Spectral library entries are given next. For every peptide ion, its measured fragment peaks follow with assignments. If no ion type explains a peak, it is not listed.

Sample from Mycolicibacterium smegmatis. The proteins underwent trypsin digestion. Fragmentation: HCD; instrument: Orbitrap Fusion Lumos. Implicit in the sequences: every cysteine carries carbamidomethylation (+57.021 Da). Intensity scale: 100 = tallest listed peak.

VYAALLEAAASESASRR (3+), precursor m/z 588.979
175.118 = 5 = y1
235.143 = 28 = a2
263.138 = 12 = b2
306.142 = 3 = internal-YAA
334.175 = 5 = b3
503.257 = 4 = y10^2
567.778 = 8 = y11^2
568.279 = 9 = y11^2 13C
624.317 = 21 = y12^2
680.860 = 16 = y13^2
716.378 = 28 = y14^2
751.896 = 100 = y15^2
833.428 = 22 = y16^2
Probability correct: 99%

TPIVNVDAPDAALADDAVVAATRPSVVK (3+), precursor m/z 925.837
171.112 = 18 = a2
199.106 = 19 = b2
211.143 = 16 = internal-PI
214.117 = 18 = internal-VN
294.181 = 15 = b3-H2O
312.191 = 77 = b3
355.159 = 16 = internal-APDA
383.265 = 22 = a4
411.259 = 42 = b4
415.180 = 13 = internal-LADD
514.311 = 16 = y10^2
525.301 = 15 = b5
529.332 = 17 = y5
624.366 = 32 = b6
739.397 = 22 = b7
786.478 = 25 = y7
810.429 = 29 = b8
857.517 = 34 = y8
877.483 = 16 = y18^2
928.554 = 64 = y9
983.530 = 100 = y20^2
1019.048 = 70 = y21^2
1027.621 = 67 = y10
1076.561 = 95 = y22^2
1126.098 = 35 = y23^2
1164.584 = 33 = b12
1183.115 = 40 = y24^2
1183.617 = 90 = y24^2 13C
1232.648 = 41 = y25^2
1312.743 = 24 = y13
1427.772 = 18 = y14
1498.826 = 15 = y15
1611.910 = 21 = y16
Probability correct: 98%

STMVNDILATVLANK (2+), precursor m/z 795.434
261.155 = 46 = y2
302.115 = 100 = b3-H2O
320.128 = 36 = b3
445.275 = 53 = y4
716.428 = 78 = y7
829.510 = 97 = y8
942.596 = 42 = y9
1171.665 = 46 = y11
Probability correct: 99%

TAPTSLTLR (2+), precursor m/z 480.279
145.096 = 30 = a2
171.112 = 19 = internal-PT-CO
173.091 = 15 = b2
199.107 = 15 = internal-PT
201.122 = 5 = internal-SL
385.231 = 4 = y7-H2O^2
389.251 = 5 = y3
394.236 = 100 = y7^2
502.333 = 6 = y4
589.364 = 49 = y5
690.411 = 41 = y6
787.464 = 34 = y7
Probability correct: 99%